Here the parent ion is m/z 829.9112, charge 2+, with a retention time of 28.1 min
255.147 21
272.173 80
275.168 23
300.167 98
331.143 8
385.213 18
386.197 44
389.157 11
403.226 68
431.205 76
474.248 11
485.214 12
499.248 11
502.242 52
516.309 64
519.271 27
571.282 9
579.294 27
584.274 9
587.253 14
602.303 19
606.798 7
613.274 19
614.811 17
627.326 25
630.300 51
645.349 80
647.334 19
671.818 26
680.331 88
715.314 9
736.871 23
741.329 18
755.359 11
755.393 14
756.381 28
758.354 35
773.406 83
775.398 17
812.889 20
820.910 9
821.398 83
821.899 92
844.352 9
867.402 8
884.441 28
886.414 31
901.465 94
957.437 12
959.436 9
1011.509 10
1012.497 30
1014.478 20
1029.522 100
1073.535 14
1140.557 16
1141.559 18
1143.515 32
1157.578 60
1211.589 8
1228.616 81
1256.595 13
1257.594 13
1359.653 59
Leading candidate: WLMAQQQQELQQK
Probability: 0.99
Modified residues: none
Molecular formula: C72H115N21O22S
Precursor error: -10.1 ppm
Intensity explained: 88%
Bond coverage: 11 of 12
Neutral mass: 1657.808 Da
Peak assignments: 1029.522: y8, 300.167: b2, 901.465: y7, 821.899: prec-NH3++ M+1, 680.331: y11++, 773.406: y6, 821.398: prec-NH3++, 1228.616: y10, 272.173: a2, 645.349: y5, 431.205: b3, 403.226: y3, 516.309: y4, 1157.578: y9, 1359.653: y11, 502.242: b4, 630.300: b5, 386.197: y3-NH3, 758.354: b6, 1143.515: b9, 886.414: b7, 1012.497: y8-NH3, 756.381: y6-NH3, 884.441: y7-NH3, 579.294: y9++, 671.818: y11-NH3++, 736.871: y12++, 275.168: y2, 1014.478: b8, 602.303: a5, 613.274: b5-NH3, 741.329: b6-NH3, 1141.559: y9-NH3 M+1, 385.213: y3-H2O, 614.811: y10++, 1140.557: y9-NH3, 755.393: y6-H2O, 1257.594: b10 M+1, 1256.595: b10, 474.248: a4, 499.248: int(QQEL), 1011.509: y8-H2O, 820.910: prec-H2O++, 1211.589: y10-NH3, 331.143: int(MAQ)

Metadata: Sample conditions: organism: Macaca fascicularis; material: sperm. Enzymatic digestion was performed using trypsin. Measurements were performed with timsTOF Pro as the instrument.